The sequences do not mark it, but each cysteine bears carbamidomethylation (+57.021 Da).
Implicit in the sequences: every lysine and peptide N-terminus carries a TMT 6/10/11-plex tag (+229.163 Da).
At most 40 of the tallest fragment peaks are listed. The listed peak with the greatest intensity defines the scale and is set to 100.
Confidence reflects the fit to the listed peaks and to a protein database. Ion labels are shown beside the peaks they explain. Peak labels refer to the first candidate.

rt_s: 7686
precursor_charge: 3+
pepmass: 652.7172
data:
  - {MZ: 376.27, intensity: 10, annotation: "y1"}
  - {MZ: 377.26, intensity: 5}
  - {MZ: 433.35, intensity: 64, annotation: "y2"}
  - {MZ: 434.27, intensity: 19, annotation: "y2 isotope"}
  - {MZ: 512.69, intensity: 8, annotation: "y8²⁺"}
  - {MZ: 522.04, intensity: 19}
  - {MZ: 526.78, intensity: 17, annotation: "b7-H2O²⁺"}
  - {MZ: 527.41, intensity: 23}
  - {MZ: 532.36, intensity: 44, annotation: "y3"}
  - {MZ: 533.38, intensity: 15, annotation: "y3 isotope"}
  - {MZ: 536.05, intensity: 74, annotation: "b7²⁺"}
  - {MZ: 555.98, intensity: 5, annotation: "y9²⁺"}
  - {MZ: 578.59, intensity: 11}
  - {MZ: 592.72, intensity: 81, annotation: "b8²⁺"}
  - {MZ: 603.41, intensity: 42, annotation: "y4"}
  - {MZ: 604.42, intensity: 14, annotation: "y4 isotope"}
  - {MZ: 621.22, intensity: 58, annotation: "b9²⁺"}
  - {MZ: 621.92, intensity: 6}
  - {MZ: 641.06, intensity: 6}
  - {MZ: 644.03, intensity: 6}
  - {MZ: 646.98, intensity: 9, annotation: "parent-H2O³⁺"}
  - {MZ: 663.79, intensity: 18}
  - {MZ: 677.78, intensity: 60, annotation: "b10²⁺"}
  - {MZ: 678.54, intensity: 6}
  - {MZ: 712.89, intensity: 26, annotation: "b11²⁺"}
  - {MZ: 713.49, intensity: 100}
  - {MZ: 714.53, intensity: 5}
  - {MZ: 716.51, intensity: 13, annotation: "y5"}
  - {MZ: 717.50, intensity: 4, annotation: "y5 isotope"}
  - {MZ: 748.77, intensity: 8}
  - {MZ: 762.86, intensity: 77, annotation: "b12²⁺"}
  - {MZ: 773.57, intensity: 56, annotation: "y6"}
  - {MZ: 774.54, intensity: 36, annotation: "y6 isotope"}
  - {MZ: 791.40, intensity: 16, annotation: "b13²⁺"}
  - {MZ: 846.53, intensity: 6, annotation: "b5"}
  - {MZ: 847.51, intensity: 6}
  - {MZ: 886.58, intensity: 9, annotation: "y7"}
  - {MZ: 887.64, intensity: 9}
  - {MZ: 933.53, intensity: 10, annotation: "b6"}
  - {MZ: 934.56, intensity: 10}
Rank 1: TIECISHIGLAVGK
Conf.: confident
Mods: only the fixed ones | Mass error: +0.9 ppm | Cleavages seen: 9 of 13 | From protein: Ran-binding protein 6 (RANBP6, O60518) | Residues: 565-578 | Organism: Homo sapiens | Precursor neutral mass: 1955.130 Da

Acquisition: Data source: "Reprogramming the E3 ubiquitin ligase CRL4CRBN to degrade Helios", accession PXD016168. Source species: Homo sapiens. Sample details: run type: fraction series; strain: Jurkat; material: cells; health: T-cell acute lymphoblastic leukemia cell line; time: 4 hours; tmt channels: vehicle (DMSO) x3, ALV1 1 µM, ALV2 1 µM; fraction: 22. Protease: trypsin. Spectra from Orbitrap Fusion Lumos, fragmentation method CID. Fragment m/z values are accurate only to about 0.5.